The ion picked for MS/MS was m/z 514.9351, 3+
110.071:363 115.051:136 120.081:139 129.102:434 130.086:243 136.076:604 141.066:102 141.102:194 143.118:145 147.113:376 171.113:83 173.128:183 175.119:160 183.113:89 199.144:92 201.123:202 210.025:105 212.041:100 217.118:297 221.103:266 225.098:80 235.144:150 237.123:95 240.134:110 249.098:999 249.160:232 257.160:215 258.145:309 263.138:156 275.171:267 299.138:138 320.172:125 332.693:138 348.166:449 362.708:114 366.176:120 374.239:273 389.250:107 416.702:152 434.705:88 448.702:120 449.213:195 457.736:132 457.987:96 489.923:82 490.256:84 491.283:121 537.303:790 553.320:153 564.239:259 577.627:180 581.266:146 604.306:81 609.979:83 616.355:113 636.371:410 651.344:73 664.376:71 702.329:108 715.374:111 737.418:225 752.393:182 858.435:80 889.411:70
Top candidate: (pyro)-QHVTDK(gg)TVYVQK
Reliability: firm, 99%
Formula: C68H107N19O22
Calculated monoisotopic mass: 1541.7838 Da
Error: -0.2 ppm
Bond coverage: 10 of 11
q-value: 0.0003
Source protein: RBR-type E3 ubiquitin transferase (A0A0F7SPN5)
Protein positions: 540-551
Species: Phaffia rhodozyma
Measured neutral mass: 1541.783 Da
Order not fixed by the main ion series: Q1-H2
Labelled peaks: y1 147.113, y2 275.171, y3 374.239, y4 537.303, y5 636.371, y6 737.418, b2 249.098, b3 348.166, b4 449.213, b5 564.239, y1-18 129.102, y1-17 130.086, y2-18 257.160, y2-17 258.145, b7-18 889.411, a2 221.103, a3 320.172, internal VT-28 173.128, internal VT-18 183.113, internal VT 201.123, internal VY-28 235.144, internal VY 263.138, H immonium 110.071, Y immonium 136.076

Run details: The analysed material came from Phaffia rhodozyma. Sample conditions: strain: CBS 6938; genotype: wild type; material: cells; time: 12 h culture; extract: K-ε-GG ubiquitin remnant peptide enrichment. Proteins were digested with trypsin. The instrument was Q Exactive HF-X, and the fragmentation method was HCD.